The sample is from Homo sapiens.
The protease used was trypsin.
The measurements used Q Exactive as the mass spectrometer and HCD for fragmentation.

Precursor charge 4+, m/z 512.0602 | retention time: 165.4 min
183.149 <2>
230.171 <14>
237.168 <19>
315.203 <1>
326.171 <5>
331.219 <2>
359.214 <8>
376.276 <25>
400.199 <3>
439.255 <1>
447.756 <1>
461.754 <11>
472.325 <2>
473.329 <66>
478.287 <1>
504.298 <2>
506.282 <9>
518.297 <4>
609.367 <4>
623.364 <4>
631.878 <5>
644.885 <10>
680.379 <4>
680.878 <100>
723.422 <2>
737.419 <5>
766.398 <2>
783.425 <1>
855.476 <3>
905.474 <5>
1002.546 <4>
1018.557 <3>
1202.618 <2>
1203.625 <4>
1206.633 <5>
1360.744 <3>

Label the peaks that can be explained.
* 376.276 = y1
* 473.329 = y2
* 237.168 = y2++
* 359.214 = b1
* 506.282 = b2
* 766.398 = b4
* 461.754 = b5++
* 518.297 = b6++
* 623.364 = b8++
* 1360.744 = b9
* 680.878 = b9++
* 737.419 = b10++
* 905.474 = b5-NH3
* 1018.557 = b6-NH3
* 331.219 = a1
* 478.287 = a2
* 326.171 = int. PLD
* 439.255 = int. IPLD
* 230.171 = tag ion

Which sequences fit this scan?
(+229.16)-EFPYRIPLDLVPK(+229.16) (0.99)

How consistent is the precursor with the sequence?
With a calculated m/z of 512.0604, the error comes to -0.5 ppm.

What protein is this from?
Complement C5 (C5, P01031), residues 958 to 970.

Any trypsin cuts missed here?
1 in total, after R5.

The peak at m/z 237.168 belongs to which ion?
The identity of the m/z 237.168 peak is y2++: the last 2 residues (PK), charge 2+.